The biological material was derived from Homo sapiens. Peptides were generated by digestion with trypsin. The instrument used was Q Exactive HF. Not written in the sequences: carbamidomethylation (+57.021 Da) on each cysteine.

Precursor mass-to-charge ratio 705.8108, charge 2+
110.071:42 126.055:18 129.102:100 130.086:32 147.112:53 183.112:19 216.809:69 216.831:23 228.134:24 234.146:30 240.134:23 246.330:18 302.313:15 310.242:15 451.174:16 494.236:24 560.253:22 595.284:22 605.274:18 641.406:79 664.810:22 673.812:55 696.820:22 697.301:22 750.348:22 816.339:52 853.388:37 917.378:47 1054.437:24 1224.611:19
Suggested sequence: LNEHTFCAGM[+15.9949]SK (confidence 99%)
Modified residues: oxidation on M10
Monoisotopic mass: 1409.6068 Da
Intensity explained: 59%
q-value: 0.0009
Protein's organism: Homo sapiens
Measured neutral mass: 1409.607 Da
Marked peaks:
ion	m/z
imm(H)	110.071
y1-H2O+	129.102
y1-NH3+	130.086
y1+	147.112
b2+	228.134
y2+	234.146
b4+	494.236
b5+	595.284
y6-CH4SO+	605.274
parent-CH4SO++	673.812
parent-NH3++	697.301
y7+	816.339
y8-CH4SO+	853.388
y8+	917.378
y9+	1054.437